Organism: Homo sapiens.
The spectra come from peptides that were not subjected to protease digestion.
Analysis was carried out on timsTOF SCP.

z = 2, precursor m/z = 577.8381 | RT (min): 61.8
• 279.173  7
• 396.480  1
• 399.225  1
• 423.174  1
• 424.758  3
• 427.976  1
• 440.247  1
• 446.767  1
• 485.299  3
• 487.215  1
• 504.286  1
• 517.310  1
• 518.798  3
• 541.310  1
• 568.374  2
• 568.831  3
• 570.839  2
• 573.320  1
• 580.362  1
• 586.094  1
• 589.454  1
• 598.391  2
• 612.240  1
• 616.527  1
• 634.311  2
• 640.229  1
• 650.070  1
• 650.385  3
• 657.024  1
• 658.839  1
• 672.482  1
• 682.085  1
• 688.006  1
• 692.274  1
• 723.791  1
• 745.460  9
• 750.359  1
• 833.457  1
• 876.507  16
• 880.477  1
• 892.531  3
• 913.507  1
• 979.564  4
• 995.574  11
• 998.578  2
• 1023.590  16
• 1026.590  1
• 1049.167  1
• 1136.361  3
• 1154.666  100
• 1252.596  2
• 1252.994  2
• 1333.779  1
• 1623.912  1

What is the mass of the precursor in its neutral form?
1153.662 Da, which is the difference m/z − 1.00728 multiplied by 2.

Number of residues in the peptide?
Its length is 9 residues.

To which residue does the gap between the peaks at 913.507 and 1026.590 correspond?
Between the peaks lies a gap of 113.083, matching leucine or isoleucine (L/I), for which the residue mass is 113.084.

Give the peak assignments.
279.173 = y2 | 913.507 = y7 | 1026.590 = y8 | 485.299 = b4 | 598.391 = b5 | 745.460 = b6 | 876.507 = b7 | 1023.590 = b8 | 580.362 = b5-H2O | 995.574 = a8 | 568.831 = parent-H2O++ | 1154.666 = parent | 504.286 = KDIF internal

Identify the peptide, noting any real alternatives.
KLKDIFMFI
Posterior probability: 0.99
Competing matches: -

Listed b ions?
b4, b5, b6, b7 and b8.

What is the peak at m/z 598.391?
The ion at m/z 598.391 is b5, corresponding to the first 5 residues (KLKDI), charge 1+.